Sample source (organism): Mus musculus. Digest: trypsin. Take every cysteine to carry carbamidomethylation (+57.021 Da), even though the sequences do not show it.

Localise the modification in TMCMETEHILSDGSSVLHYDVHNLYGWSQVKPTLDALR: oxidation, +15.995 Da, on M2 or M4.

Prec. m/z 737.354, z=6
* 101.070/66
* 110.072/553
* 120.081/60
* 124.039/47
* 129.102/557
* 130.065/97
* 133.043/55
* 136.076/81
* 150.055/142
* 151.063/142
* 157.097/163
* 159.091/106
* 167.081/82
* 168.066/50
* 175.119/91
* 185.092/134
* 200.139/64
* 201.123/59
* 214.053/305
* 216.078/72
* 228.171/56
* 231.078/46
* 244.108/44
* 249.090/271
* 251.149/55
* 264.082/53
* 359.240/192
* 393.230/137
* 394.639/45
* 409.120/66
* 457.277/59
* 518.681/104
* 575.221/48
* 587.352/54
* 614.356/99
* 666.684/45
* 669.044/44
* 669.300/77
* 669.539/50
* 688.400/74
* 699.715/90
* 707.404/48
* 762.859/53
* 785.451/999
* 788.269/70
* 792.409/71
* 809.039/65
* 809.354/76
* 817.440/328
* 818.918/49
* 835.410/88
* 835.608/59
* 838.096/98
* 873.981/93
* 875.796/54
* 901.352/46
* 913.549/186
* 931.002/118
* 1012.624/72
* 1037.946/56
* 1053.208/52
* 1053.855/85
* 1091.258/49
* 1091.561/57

With the modification on M2 there is a fit to b2 at 249.090 and b3 at 409.120; with it on M4 there is not. The modification resides on M2; written in full, TM[+15.9949]CMETEHILSDGSSVLHYDVHNLYGWSQVKPTLDALR.

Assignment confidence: 0.99
Fragment assignments:
101.070	imm(Q)
110.072	imm(H)
133.043	imm(C(cam))
136.076	imm(Y)
159.091	imm(W)
175.119	y1
185.092	b2-64
201.123	internal LS
228.171	internal VK
231.078	b2-18
244.108	internal GW
249.090	b2
251.149	internal HI
359.240	y3
393.230	y7^2
409.120	b3
457.277	y8^2
518.681	b8^2
575.221	b9^2
587.352	y5
614.356	y11^2
666.684	y17^3
688.400	y6
699.715	y18^3
785.451	y7
792.409	y20^3
817.440	y14^2
838.096	y21^3
873.981	y15^2
875.796	y22^3
913.549	y8
931.002	y16^2
1012.624	y9